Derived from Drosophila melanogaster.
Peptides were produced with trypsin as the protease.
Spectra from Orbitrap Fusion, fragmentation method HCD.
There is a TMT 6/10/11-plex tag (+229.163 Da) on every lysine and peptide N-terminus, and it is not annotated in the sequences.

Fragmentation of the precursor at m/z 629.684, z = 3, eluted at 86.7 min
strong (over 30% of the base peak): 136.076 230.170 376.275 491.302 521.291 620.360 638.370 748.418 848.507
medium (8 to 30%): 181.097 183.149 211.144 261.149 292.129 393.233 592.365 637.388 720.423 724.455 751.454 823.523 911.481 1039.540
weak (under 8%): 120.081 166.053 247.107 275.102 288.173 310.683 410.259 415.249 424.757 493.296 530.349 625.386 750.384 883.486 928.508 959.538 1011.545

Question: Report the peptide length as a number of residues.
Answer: 11 amino acid residues.

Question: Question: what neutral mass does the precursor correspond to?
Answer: The value is 1886.030 Da, the product of (m/z − 1.00728) and 3.

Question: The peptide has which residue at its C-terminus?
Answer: Lysine (K)

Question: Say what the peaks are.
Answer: 376.275 [y1 +K]; 491.302 [y2 +D]; 638.370 [y3 +F]; 751.454 [y4 +L]; 848.507 [y5 +P]; 424.757 [y5++]; 393.233 [b1 +Y]; 521.291 [b2 +Q]; 620.360 [b3 +V]; 748.418 [b4 +Q]; 911.481 [b5 +Y]; 1039.540 [b6 +Q]; 310.683 [y3-H2O++]; 959.538 [y6-NH3]; 493.296 [a2]; 592.365 [a3]; 720.423 [a4]; 883.486 [a5]; 1011.545 [a6]; 183.149 [internal PL-CO]; 211.144 [internal PL]; 292.129 [internal QY]; 120.081 [imm. F]; 136.076 [imm. Y]; 230.170 [intact tag]

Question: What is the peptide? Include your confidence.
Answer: YQVQYQPLFDK
Certainty: 0.99

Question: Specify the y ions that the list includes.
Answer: y1, y2, y3, y4 and y5.